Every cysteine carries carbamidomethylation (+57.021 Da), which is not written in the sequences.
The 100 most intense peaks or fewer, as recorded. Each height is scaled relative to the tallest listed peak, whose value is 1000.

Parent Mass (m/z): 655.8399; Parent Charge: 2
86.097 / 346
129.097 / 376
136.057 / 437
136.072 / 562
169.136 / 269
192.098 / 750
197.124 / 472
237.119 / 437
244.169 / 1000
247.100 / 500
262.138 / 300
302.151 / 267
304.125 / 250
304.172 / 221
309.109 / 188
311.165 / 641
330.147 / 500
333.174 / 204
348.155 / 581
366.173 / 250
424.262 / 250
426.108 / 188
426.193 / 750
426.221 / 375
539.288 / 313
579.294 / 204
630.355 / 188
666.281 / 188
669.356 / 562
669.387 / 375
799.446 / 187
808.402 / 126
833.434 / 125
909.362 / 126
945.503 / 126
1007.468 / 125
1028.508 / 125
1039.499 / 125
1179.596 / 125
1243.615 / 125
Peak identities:
244.169  y2
669.356  y6
945.503  y8
366.173  b3
348.155  b3-H2O
237.119  a2
86.097  immonium L/I
Peptide: YTTYIPVNDPK (probable, 90%)
Chemical formula: C61H91N13O19; Monoisotopic mass: 1309.6554 Da; Precursor mass error: +7.5 ppm; Matched intensity: 25%; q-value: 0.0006; Precursor neutral mass: 1309.665 Da

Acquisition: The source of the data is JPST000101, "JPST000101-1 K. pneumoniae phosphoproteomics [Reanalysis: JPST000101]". Organism(s): Klebsiella pneumoniae. Phosphoproteomics of bacteria using a phosphopeptide enrichment protocol designed to identify over 1000 phosphopeptides from a single bacterial sample, used to define serine/threonine phosphorylation motifs. Digested with trypsin. The mass spectrometer was TripleTOF 5600.